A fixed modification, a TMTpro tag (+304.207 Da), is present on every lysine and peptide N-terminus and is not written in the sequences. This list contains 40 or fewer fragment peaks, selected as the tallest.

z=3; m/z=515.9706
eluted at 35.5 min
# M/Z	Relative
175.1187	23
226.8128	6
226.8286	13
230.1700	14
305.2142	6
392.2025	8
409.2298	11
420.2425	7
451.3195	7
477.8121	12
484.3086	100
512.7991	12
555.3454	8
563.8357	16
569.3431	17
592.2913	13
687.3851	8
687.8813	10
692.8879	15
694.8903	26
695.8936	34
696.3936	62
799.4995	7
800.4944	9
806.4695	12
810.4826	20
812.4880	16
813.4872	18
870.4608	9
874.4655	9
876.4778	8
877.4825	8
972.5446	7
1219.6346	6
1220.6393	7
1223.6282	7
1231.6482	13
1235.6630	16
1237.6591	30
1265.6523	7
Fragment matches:
- 175.1187: y1
- 409.2298: y3
- 477.8121: y5^2
- 563.8357: y7^2
- 420.2425: b1
- 592.2913: b3
- 512.7991: b4^2
- 569.3431: b5^2
- 392.2025: y3-NH3
- 305.2142: whole tag
Potential peptides: {"DGDKLPHR": "98%"}
Modifications: only the fixed ones; Elemental formula: C55[13C]14H114N16[15N]4O19; Theoretical neutral mass: 1544.8920 Da; Intensity explained: 20%; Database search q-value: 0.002; Observed mass: 1544.890 Da

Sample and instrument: Cleaved with trypsin. Instrument: Orbitrap Fusion Lumos.